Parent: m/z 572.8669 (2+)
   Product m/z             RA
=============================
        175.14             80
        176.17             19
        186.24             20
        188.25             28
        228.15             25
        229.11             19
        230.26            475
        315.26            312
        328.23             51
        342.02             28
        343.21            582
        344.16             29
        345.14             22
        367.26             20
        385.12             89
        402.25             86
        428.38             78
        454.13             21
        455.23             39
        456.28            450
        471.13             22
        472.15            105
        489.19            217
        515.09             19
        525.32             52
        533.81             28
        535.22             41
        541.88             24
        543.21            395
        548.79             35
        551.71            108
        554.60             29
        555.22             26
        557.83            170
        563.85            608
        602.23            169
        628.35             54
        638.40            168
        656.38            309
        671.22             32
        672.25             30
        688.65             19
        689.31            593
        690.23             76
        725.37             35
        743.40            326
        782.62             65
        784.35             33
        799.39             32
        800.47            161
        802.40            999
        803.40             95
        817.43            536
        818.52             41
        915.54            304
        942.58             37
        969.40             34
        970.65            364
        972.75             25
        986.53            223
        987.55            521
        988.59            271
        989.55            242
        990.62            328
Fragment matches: y1 = 175.14, a1 = 315.26, b1 = 343.21, y3-NH3 = 385.12, y3 = 402.25, a2 = 428.38, b2 = 456.28, y4-H2O = 471.13, y4-NH3 = 472.15, y4 = 489.19, b3-H2O = 525.32, b3 = 543.21, prec-H2O^2+ = 563.85, y5 = 602.23, a4 = 628.35, b4-H2O = 638.40, b4 = 656.38, y6-H2O = 671.22, y6 = 689.31, y6 isotope = 690.23, b5-H2O = 725.37, b5 = 743.40, y7-H2O = 784.35, b6 = 800.47, y7 = 802.40, y7 isotope = 803.40, a7 = 942.58, b7 = 970.65
Suggested sequence: [TMT6plex]-LLSISGK[Acetyl]R (prob. 99%)
Theoretical neutral mass: 1143.7178 Da | Error: +1.2 ppm | Matched intensity: 62% | Bond coverage: 7 of 7 | Protein match: Nucleophosmin (NPM1, P06748) | Order not fixed by the main ion series: none

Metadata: Species sampled: Homo sapiens. Conditions of this sample: material: cells; health: high grade serous ovarian cancer; extract: acetyl-lysine peptide enrichment (acetylome); multiplexed conditions: cell line pairs (platinum-sensitive and resistant), carboplatin 8 h, 24 h or vehicle, plus bridge channel. Proteins were subjected to digestion with trypsin. Mass spectrometer Orbitrap Fusion, fragmentation CID. Fragments were measured at unit resolution, so match them within 0.5 m/z.